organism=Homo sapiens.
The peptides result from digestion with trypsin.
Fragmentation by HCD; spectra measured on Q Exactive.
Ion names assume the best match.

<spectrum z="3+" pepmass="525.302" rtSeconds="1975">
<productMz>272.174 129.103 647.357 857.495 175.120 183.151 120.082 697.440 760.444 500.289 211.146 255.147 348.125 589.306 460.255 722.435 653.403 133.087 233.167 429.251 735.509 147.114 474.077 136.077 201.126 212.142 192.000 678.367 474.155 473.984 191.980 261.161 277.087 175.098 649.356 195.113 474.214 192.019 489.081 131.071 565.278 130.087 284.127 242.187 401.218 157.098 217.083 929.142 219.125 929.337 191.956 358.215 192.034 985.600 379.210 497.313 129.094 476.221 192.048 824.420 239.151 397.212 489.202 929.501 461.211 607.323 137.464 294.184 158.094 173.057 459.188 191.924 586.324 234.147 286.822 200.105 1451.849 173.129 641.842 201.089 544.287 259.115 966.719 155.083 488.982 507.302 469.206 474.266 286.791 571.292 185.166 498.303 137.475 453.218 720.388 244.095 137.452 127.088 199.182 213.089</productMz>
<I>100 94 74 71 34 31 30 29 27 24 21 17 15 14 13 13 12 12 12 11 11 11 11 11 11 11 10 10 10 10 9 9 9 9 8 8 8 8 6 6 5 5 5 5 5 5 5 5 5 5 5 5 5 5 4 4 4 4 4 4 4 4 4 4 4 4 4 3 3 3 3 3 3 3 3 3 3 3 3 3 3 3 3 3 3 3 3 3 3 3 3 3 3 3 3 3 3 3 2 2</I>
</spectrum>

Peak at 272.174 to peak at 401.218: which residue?
The gap amounts to 129.044; the matching residue is glutamate (E) at residue mass 129.043.

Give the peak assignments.
Imm-F at 120.082; y1-NH3 at 158.094; y1 at 175.120; internal PL-CO at 183.151; internal EA at 201.089; internal PL at 211.146; b2-CH4SO at 212.142; internal LF-CO at 233.167; internal LK at 242.187; y2-NH3 at 255.147; b2-NH3 at 259.115; internal LF at 261.161; y2 at 272.174; internal M[Oxidation]E at 277.087; internal M[Oxidation]EA at 348.125; internal PLF at 358.215; y3 at 401.218; y7^2 at 429.251; internal M[Oxidation]EAL at 461.211; b4 at 476.221; y4 at 500.289; b5-H2O at 571.292; b5 at 589.306; y5 at 647.357; b6-CH4SO at 653.403; y6 at 760.444; y7 at 857.495; y8 at 985.600

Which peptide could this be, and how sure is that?
  KM[Oxidation]EALKPLFVEPR (99%)

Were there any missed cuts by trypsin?
1 missed, following K1.

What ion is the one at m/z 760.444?
The signal at m/z 760.444 corresponds to y6, namely the last 6 residues (LFVEPR), charge 1+.

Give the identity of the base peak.
Ion y2 is the peak at m/z 272.174: the last 2 residues (PR), charge 1+.

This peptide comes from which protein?
Regulator of telomere elongation helicase 1 (RTEL1, Q9NZ71), residues 581 to 593.